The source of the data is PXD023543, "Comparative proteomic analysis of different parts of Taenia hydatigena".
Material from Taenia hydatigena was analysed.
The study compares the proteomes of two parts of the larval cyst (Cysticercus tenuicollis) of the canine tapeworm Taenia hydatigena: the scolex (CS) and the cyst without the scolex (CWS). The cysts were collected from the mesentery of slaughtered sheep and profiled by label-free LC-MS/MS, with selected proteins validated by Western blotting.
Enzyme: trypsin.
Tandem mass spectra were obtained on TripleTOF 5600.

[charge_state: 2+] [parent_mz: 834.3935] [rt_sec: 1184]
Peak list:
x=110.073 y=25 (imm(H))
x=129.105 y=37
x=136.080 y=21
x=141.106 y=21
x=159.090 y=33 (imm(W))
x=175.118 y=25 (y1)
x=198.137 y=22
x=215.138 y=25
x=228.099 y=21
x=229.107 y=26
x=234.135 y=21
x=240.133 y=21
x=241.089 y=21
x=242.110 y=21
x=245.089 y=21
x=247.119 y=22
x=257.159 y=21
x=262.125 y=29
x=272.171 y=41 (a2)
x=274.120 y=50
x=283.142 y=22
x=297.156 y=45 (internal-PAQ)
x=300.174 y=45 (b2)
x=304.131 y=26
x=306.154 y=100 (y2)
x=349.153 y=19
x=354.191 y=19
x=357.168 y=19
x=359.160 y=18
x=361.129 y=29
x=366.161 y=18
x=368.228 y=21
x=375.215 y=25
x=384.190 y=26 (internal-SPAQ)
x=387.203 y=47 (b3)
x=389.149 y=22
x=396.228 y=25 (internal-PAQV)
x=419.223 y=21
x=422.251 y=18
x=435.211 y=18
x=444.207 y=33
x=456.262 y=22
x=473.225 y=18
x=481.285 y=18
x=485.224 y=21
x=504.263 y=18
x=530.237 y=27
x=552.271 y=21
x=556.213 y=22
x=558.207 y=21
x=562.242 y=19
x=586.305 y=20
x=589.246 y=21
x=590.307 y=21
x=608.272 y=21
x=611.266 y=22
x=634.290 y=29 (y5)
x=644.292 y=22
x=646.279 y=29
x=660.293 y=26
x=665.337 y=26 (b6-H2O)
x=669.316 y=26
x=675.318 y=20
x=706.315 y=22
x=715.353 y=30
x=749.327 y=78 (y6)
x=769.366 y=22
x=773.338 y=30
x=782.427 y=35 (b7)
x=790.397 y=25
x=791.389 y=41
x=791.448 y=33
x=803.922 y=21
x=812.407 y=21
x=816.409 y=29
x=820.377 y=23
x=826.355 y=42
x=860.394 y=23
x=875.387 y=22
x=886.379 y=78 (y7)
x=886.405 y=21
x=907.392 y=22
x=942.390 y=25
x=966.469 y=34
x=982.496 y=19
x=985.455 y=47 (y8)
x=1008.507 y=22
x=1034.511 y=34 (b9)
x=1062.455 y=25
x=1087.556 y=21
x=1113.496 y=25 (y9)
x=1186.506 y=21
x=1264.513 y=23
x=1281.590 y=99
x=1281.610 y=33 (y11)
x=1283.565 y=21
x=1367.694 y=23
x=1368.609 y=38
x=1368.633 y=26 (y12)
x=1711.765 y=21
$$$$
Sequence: LWSPAQVHDVNDMR
Probability: 90%
Other candidates: n/a
Mods: none; Calculated mass: 1666.7886 Da; Precursor error: -9.7 ppm; Share of listed intensity explained: 30%; Bonds covered: 9 of 13; Protein: Beta-hexosaminidase (TASK_LOCUS3587, A0A0R3W1H4); Position in protein: 478-491; Order taken from the database: L1-W2, P4-A5, V10-D12